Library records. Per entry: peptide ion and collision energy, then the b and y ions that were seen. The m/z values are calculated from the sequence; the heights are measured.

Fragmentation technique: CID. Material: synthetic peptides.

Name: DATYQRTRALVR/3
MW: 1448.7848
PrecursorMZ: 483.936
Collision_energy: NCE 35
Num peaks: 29
175.119 54 y1
187.071 26 b2
194.139 1 y3^2+
229.658 1 y4^2+
274.187 7 y2
288.119 20 b3
307.708 9 y5^2+
358.232 53 y6^2+
368.175 3 b6^2+
387.271 22 y3
418.698 5 b7^2+
436.283 10 y7^2+
451.182 6 b4
458.309 91 y4
496.749 42 b8^2+
500.312 13 y8^2+
532.268 17 b9^2+
581.844 24 y9^2+
588.810 41 b10^2+
614.410 1 y5
632.368 21 y10^2+
638.344 100 b11^2+
715.457 1 y6
735.342 7 b6
836.390 2 b7
992.491 1 b8
1063.528 1 b9
1162.680 1 y9
1176.612 1 b10

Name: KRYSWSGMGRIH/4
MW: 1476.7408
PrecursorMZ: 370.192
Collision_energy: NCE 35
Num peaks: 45
142.425 1 y3^3+
143.105 1 b2^2+
150.094 1 b3^3+
156.077 23 y1
161.433 2 y4^3+
179.104 1 b4^3+
205.113 1 y5^3+
213.135 1 y3^2+
224.120 1 y6^3+
241.645 4 y4^2+
253.131 8 y7^3+
268.153 9 b4^2+
269.161 4 y2
270.142 1 b6^3+
285.203 1 b2
289.149 1 b7^3+
307.166 15 y5^2+
315.157 4 y8^3+
332.829 16 b8^3+
335.676 34 y6^2+
344.168 5 y9^3+
351.836 1 b9^3+
361.193 5 b5^2+
379.192 100 y7^2+
398.522 14 y10^3+
403.870 16 b10^3+
425.262 5 y3
433.219 9 b7^2+
441.564 9 b11^3+
448.267 4 b3
450.556 35 y11^3+
472.232 12 y8^2+
482.283 33 y4
498.740 1 b8^2+
515.748 6 y9^2+
527.250 1 b9^2+
535.299 2 b4
597.280 5 y10^2+
605.301 2 b10^2+
613.324 6 y5
670.345 4 y6
675.330 1 y11^2+
721.378 1 b5
757.377 2 y7
808.410 1 b6

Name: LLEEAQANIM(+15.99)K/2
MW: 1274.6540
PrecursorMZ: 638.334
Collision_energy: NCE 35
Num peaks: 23
227.175 23 b2
294.148 27 y2
356.218 16 b3
360.689 2 y6^2+
396.208 4 y7^2+
407.232 23 y3
460.729 1 y8^2+
485.261 22 b4
521.275 88 y4
525.250 43 y9^2+
556.298 31 b5
581.792 22 y10^2+
592.312 85 y5
684.356 33 b6
720.371 73 y6
755.393 47 b7
791.408 72 y7
869.436 11 b8
920.451 66 y8
982.520 25 b9
1049.493 100 y9
1129.556 28 b10
1162.577 2 y10

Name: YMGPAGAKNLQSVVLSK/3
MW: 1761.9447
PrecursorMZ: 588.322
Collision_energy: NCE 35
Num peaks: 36
174.118 1 y3^2+
234.145 1 y2
273.186 1 y5^2+
295.111 7 b2
347.229 1 y3
352.133 3 b3
380.732 1 y7^2+
437.274 1 y8^2+
445.713 1 b9^2+
446.297 2 y4
449.185 1 b4
494.295 1 y9^2+
502.255 2 b10^2+
520.222 1 b5
545.366 2 y5
566.284 3 b11^2+
577.244 6 b6
593.861 1 y11^2+
609.800 1 b12^2+
622.372 6 y12^2+
632.398 5 y6
648.281 1 b7
657.891 2 y13^2+
659.335 1 b13^2+
706.417 12 y14^2+
708.869 1 b14^2+
734.928 100 y15^2+
760.456 4 y7
776.376 1 b8
800.448 6 y16^2+
808.927 2 b16^2+
873.540 1 y8
890.419 1 b9
987.583 1 y9
1003.503 1 b10
1115.678 1 y10

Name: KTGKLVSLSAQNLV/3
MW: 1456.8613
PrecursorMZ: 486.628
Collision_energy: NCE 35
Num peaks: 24
230.150 1 b2
231.170 2 y2
287.171 1 b3
314.213 1 b6^2+
345.213 1 y3
357.729 1 b7^2+
414.271 4 b8^2+
415.266 2 b4
473.272 1 y4
493.306 3 b10^2+
528.350 1 b5
544.309 1 y5
557.335 14 b11^2+
614.356 95 b12^2+
614.867 62 y12^2+
627.419 1 b6
631.341 1 y6
665.390 1 y13^2+
670.898 100 b13^2+
714.451 1 b7
744.425 1 y7
827.535 1 b8
831.457 1 y8
914.567 1 b9

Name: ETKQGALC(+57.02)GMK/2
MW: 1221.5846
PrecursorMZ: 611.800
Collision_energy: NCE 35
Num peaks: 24
231.098 1 b2
278.153 2 y2
308.158 1 b6^2+
335.175 9 y3
340.167 2 y6^2+
359.193 5 b3
473.227 2 b9^2+
487.251 12 b4
495.205 26 y4
496.754 57 y9^2+
538.747 9 b10^2+
544.273 3 b5
547.278 100 y10^2+
608.289 1 y5
615.310 1 b6
679.327 10 y6
728.394 3 b7
736.348 76 y7
864.407 58 y8
888.424 2 b8
945.446 2 b9
992.502 5 y9
1076.486 12 b10
1093.549 2 y10

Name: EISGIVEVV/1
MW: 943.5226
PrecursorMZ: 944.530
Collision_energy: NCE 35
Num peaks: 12
330.166 1 b3
346.197 1 y3
387.187 2 b4
445.266 1 y4
500.271 7 b5
558.350 1 y5
599.340 13 b6
615.371 5 y6
702.403 5 y7
728.383 30 b7
815.487 1 y8
827.451 100 b8

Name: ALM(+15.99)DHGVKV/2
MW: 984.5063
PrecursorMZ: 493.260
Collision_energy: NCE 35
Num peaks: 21
185.128 10 b2
246.181 25 y2
270.169 1 y5^2+
321.139 1 b6^2+
327.682 1 y6^2+
332.164 3 b3
345.250 3 y3
370.673 2 b7^2+
401.200 39 y7^2+
402.271 21 y4
434.721 40 b8^2+
447.191 11 b4
457.742 17 y8^2+
539.330 19 y5
584.250 11 b5
641.271 6 b6
654.357 17 y6
740.340 100 b7
801.392 28 y7
868.435 6 b8
914.476 1 y8

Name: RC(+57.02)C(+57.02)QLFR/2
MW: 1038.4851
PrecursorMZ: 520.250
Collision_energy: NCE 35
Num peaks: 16
175.119 43 y1
303.118 3 b4^2+
317.139 4 b2
322.187 8 y2
359.660 5 b5^2+
362.184 1 y5^2+
433.194 2 b6^2+
435.271 8 y3
442.199 4 y6^2+
477.170 9 b3
563.330 9 y4
605.228 38 b4
718.312 79 b5
723.361 24 y5
865.381 100 b6
883.391 53 y6